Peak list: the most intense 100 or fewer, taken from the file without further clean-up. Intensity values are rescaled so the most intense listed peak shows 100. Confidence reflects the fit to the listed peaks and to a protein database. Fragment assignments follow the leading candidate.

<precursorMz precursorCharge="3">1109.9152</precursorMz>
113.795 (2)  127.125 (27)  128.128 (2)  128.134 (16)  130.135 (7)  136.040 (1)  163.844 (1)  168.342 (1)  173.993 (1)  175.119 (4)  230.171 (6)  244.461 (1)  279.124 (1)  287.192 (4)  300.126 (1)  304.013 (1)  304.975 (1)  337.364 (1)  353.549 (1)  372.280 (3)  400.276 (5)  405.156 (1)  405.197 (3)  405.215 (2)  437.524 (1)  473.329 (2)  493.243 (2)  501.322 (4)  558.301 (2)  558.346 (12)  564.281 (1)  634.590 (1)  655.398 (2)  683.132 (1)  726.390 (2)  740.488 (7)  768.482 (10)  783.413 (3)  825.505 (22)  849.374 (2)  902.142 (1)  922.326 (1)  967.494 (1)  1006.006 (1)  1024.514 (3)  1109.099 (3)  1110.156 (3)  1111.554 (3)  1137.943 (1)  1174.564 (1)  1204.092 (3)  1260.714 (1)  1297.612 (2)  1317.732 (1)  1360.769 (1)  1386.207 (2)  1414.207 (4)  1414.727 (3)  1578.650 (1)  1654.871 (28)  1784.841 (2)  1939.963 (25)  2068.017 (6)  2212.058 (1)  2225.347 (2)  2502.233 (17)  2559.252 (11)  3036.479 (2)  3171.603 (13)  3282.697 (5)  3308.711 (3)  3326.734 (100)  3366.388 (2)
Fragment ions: 127.13 tag reporter; 128.13 tag reporter; 128.13 tag reporter; 130.14 tag reporter; 175.12 y1+; 230.17 cleaved tag; 287.19 b1+; 372.28 a2+; 400.28 b2+; 473.33 a3+; 493.24 internal-PP(ox)GPAG; 501.32 b3+; 558.30 y6+; 558.35 b4+; 655.40 b5+; 726.39 y8+; 740.49 a6+; 768.48 b6+; 783.41 y9+; 825.51 b7+; 967.49 y11+; 1006.01 y20++; 1024.51 y12+; 1111.55 y13+; 1260.71 b12+; 1297.61 y15+; 1317.73 b13+; 1654.87 y16+; 1939.96 y19+; 2068.02 y21+
Leading candidate: (tmt)-GLTGPIGPP(ox)GPAGAP(ox)GDK(tmt)GESGPSGPAGPTGAR [0.65] / none of these [0.35]
Neutral mass: 3326.724 Da

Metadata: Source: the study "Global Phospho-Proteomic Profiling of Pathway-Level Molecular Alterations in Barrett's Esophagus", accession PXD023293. Sample from Homo sapiens. For digestion, trypsin was used. The peptides were measured on Q Exactive HF-X. Peaks come from MaxQuant's processed lists, in which most multiply charged fragments are given as 1+.